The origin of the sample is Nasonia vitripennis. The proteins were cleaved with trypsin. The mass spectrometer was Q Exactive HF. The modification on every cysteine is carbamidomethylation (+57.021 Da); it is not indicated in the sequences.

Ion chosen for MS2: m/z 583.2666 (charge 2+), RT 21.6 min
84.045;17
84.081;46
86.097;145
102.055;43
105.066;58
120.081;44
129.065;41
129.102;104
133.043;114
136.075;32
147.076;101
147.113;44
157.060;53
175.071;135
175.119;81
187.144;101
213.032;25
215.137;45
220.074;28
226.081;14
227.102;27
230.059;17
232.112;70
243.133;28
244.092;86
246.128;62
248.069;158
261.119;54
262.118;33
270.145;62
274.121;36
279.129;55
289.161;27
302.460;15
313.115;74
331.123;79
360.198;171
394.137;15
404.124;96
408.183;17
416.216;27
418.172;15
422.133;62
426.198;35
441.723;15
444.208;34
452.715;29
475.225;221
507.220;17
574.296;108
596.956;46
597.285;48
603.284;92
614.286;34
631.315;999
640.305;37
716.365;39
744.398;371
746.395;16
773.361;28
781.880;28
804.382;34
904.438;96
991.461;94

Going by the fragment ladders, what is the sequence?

The precursor m/z of 583.2666 at charge 2+ translates to a neutral mass of 1164.519 Da.

From a start of water plus a proton (19.018), the y ions read from the C-terminal end:
y1 175.119: +156.101 = R
y2 289.161: +114.042 = N
y3 360.198: +71.037 = A
y4 475.225: +115.027 = D
y5 574.296: +99.071 = V
y6 631.315: +57.019 = G
y7 744.398: +113.083 = L/I
y9 991.461: +247.063 = a gap consistent with C(+57.02) + S
The whole peptide (MH+) lies 174.06 above the last y ion, matching perhaps S + S

b ladder as read from the N-terminus, with a proton (1.007) as the base:
b2 175.071: +174.064 = perhaps S + S
b4 422.133: +247.062 = a gap consistent with C(+57.02) + S

Result: {174.064}{247.062}LGVDANR, incomplete where a mass is shown. Leu and Ile weigh the same, so both are written L.

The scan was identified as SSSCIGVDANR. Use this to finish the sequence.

- SS: calculated 174.064, observed 174.064
- SC(cam): calculated 247.063, observed 247.062
The whole peptide comes to 1164.519 Da, against 1164.519 measured.

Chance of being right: 0.99
Interpreted peaks: 175.119 [y1], 289.161 [y2], 360.198 [y3], 475.225 [y4], 574.296 [y5], 631.315 [y6], 744.398 [y7], 452.715 [y8^2], 991.461 [y9], 175.071 [b2], 422.133 [b4], 614.286 [y6-17], 444.208 [y8-17^2], 157.060 [b2-18], 244.092 [b3-18], 404.124 [b4-18], 147.076 [a2], 394.137 [a4], 220.074 [internal SC-28], 230.059 [internal SC-18], 246.128 [internal CI-28], 248.069 [internal SC], 274.121 [internal CI], 418.172 [internal SCIG], 86.097 [L/I immonium], 133.043 [C(cam) immonium]